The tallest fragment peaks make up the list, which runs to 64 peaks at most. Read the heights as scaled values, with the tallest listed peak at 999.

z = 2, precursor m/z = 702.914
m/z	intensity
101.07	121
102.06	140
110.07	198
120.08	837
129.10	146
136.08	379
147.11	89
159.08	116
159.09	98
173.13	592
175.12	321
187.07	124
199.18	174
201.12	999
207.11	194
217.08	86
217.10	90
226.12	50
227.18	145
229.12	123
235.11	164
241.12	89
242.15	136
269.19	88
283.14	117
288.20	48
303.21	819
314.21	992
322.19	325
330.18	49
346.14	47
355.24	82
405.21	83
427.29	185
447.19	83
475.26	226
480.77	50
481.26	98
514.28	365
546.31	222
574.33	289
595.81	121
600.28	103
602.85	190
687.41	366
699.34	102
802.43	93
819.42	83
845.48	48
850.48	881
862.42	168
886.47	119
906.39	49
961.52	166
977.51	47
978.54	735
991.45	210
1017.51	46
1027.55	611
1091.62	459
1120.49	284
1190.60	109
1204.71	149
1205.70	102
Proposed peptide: SLLLQYLVGDKR, near certain
Molecular formula: C64H109N17O18 | Calculated monoisotopic mass: 1403.8136 Da | Explained intensity: 59% | Protein: Mitochondrial import inner membrane translocase subunit Tim22 (TIMM22, Q9Y584) | Protein's organism: Homo sapiens | Observed mass: 1403.813 Da
Identified fragments:
101.07	121	immonium Q
102.06	140	unknown
110.07	198	unknown
120.08	837	unknown
129.10	146	unknown
136.08	379	immonium Y
147.11	89	unknown
159.08	116	unknown
159.09	98	unknown
173.13	592	a2
175.12	321	y1
187.07	124	unknown
199.18	174	internal LL-28
201.12	999	b2
207.11	194	unknown
217.08	86	unknown
217.10	90	unknown
226.12	50	unknown
227.18	145	internal LL
229.12	123	unknown
235.11	164	unknown
241.12	89	unknown
242.15	136	internal LQ
269.19	88	unknown
283.14	117	unknown
288.20	48	unknown
303.21	819	y2
314.21	992	b3
322.19	325	unknown
330.18	49	unknown
346.14	47	unknown
355.24	82	internal LLQ
405.21	83	internal LQY
427.29	185	b4
447.19	83	unknown
475.26	226	y4
480.77	50	y8-18^2
481.26	98	y8-17^2
514.28	365	unknown
546.31	222	y9^2
574.33	289	y5
595.81	121	unknown
600.28	103	unknown
602.85	190	y10^2
687.41	366	y6
699.34	102	unknown
802.43	93	unknown
819.42	83	unknown
845.48	48	unknown
850.48	881	y7
862.42	168	unknown
886.47	119	unknown
906.39	49	unknown
961.52	166	unknown
977.51	47	unknown
978.54	735	y8
991.45	210	unknown
1017.51	46	unknown
1027.55	611	unknown
1091.62	459	y9
1120.49	284	unknown
1190.60	109	unknown
1204.71	149	y10
1205.70	102	unknown

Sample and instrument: The sample was taken from Homo sapiens. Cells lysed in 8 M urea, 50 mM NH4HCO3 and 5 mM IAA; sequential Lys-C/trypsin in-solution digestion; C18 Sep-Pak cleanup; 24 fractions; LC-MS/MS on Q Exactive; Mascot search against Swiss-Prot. Fragmented using HCD.